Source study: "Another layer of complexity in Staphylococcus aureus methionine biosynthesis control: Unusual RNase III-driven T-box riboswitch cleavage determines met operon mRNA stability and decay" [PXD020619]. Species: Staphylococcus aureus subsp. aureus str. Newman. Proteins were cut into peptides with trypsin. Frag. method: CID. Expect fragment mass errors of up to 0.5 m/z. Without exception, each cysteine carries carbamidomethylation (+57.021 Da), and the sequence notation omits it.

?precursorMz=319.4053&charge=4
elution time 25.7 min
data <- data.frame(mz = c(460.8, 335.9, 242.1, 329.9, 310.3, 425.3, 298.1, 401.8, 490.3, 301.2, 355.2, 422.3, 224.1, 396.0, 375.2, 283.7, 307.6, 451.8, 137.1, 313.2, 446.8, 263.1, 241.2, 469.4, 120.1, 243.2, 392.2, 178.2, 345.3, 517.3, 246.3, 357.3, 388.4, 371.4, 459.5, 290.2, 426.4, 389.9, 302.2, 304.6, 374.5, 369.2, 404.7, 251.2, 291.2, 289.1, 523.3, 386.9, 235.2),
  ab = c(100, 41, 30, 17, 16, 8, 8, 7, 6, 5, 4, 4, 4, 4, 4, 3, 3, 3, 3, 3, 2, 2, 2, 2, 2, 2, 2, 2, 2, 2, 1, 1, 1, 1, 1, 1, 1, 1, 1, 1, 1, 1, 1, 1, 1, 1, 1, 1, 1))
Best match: AWHDHSDAISK[Label:13C(6)15N(2)], 95%
PTMs: a heavy SILAC label on K11; Molecular formula: C49[13C]6H79N15[15N]2O18; Bonds covered: 3 of 10; Protein: Alkyl hydroperoxide reductase C (ahpC, P0A0B5); Position in protein: 83-93; Protein's organism: Staphylococcus aureus; Neutral mass: 1273.592 Da; Residues the ladder does not order: A1-D7, S10-K11
Labelled peaks:
137.1: y1-H2O
224.1: y2-H2O
242.1: y2
355.2: y3
425.3: b7++
460.8: b8++